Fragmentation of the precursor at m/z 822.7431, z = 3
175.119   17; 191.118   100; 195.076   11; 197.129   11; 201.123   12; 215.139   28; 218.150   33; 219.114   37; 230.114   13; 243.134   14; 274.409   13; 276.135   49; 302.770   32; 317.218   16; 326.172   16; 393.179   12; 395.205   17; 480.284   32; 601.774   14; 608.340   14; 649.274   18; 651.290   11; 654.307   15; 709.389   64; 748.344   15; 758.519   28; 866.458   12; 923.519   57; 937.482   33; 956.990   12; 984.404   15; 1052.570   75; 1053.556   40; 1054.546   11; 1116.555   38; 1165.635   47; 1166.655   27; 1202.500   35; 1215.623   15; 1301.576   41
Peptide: AFGFMPDHGQNVIETITQYVAK
How sure: high, 99%
Precursor mass error: +1.0 ppm | Source protein: Gelsolin (Gel, Q07171) | Protein positions: 447-468
Annotation:
* 218.150 = y2
* 317.218 = y3
* 480.284 = y4
* 608.340 = y5
* 709.389 = y6
* 923.519 = y8
* 1052.570 = y9
* 1165.635 = y10
* 956.990 = y17(2+)
* 219.114 = b2
* 276.135 = b3
* 651.290 = b6
* 1202.500 = b11
* 1301.576 = b12
* 201.123 = y2-NH3
* 191.118 = a2
* 197.129 = internal TI-H2O
* 215.139 = internal TI
* 230.114 = internal TQ
* 243.134 = internal IE
* 393.179 = internal TQY

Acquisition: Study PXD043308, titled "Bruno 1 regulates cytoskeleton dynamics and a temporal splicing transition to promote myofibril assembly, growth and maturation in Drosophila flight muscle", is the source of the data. This sample is of Drosophila melanogaster origin. enzyme=trypsin. Which instrument and fragmentation? Q Exactive HF and HCD.